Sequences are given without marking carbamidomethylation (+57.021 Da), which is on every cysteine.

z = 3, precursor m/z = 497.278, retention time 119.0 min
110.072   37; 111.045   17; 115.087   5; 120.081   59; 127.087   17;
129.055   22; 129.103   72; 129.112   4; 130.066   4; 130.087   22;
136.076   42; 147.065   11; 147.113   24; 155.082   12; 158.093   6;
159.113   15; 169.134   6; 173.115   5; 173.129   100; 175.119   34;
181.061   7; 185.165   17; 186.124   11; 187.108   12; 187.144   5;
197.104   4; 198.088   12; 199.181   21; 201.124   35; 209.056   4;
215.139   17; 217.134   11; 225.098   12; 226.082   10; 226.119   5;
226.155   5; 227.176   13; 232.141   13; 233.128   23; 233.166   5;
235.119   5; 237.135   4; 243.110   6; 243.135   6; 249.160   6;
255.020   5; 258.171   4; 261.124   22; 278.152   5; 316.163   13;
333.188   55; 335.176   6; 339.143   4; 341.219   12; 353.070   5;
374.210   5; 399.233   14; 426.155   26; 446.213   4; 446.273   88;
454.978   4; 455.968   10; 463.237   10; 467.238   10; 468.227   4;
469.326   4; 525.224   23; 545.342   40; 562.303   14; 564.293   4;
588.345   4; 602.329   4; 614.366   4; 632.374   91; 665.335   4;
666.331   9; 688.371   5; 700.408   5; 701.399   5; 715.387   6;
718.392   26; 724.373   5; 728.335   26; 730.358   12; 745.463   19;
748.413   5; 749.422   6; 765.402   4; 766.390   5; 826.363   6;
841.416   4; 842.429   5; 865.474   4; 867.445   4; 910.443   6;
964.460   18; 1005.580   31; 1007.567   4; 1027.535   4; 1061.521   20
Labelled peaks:
175.119  y1 +R
232.141  y2 +G
333.188  y3 +T
446.273  y4 +I
545.342  y5 +V
632.374  y6 +S
745.463  y7 +L
1005.580  y9 +PY
243.110  b2 +QN
158.093  y1-NH3
316.163  y3-NH3
614.366  y6-H2O
225.098  b2-H2O
226.082  b2-NH3
339.143  b4-H2O
467.238  b5-H2O
564.293  b6-H2O
728.335  b7-NH3
841.416  b8-NH3
374.210  internal PYL
136.076  imm(Y)
Matches:
1. QNGGKPYLSVITGR, very high, 99%
Theoretical neutral mass: 1488.8049 Da | Explained intensity: 34% | Protein: NEDD4-binding protein 2 (N4BP2, Q86UW6) | Precursor neutral mass: 1488.812 Da | Order taken from the database: Q1-N2, G3-K5, P6-Y7
Apparently also in the isolation window: CQHVPFGVVQGMK (3+), giving y1 147.113, y3 335.176, b3 426.155, y4 463.237, b4 525.224, y5 562.303, y7 718.392

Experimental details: Sampled organism(s): Homo sapiens. Conditions of this sample: strain: HEK293T; material: cells; method: Q Exactive, data-dependent MS/MS. Enzyme: trypsin. The fragments were produced by HCD.